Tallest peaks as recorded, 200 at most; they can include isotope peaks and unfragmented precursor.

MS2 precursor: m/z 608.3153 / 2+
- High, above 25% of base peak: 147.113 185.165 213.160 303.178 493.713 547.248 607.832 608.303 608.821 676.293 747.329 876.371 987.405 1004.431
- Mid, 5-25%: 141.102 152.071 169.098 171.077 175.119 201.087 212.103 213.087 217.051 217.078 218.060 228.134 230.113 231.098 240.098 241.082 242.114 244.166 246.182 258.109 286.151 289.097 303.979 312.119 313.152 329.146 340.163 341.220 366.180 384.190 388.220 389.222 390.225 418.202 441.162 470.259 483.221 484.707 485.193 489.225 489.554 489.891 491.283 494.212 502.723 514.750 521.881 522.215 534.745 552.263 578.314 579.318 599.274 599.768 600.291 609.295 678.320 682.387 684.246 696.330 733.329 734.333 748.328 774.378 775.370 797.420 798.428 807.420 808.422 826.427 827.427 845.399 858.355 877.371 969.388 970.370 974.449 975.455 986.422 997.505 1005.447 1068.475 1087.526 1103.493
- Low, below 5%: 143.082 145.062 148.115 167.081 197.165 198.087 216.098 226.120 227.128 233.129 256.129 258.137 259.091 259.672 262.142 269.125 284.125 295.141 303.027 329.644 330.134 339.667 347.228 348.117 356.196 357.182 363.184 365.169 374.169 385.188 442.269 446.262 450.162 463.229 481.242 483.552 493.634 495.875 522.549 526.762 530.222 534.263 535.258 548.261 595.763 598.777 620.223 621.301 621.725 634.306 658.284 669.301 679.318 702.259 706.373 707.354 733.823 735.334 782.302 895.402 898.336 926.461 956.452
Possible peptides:
1. KIEAPEANTDK (fairly high)
PTMs: none
Mass error: +1.5 ppm
Share of listed intensity explained: 5%
Cleavages seen: 8 of 10
Species: Bos taurus
Neutral mass: 1214.616 Da
Fragment assignments: y1 (147.113); y2 (262.142); y3 (363.184); y5 (548.261); y7 (774.378); y8 (845.399); y9 (974.449); y10 (1087.526); b4 (442.269); b10²⁺ (535.258); y9-H2O (956.452); y1 iso1 (148.115); y9 iso1 (975.455)
Probably co-isolated: LVQEAEEDQR [z=2] - y1 (175.119); b2 (213.160); y2 (303.178); b3 (341.220); y3 (418.202); b4 (470.259); y4 (547.248); y5 (676.293); y6 (747.329); y7 (876.371); y8 (1004.431); y9 (1103.493)

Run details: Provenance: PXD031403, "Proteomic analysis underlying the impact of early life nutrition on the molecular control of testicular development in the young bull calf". This sample is of Bos taurus origin. Sample details: material: testes parenchyma. Proteins were subjected to digestion with trypsin. Spectra were recorded on Q Exactive using HCD fragmentation.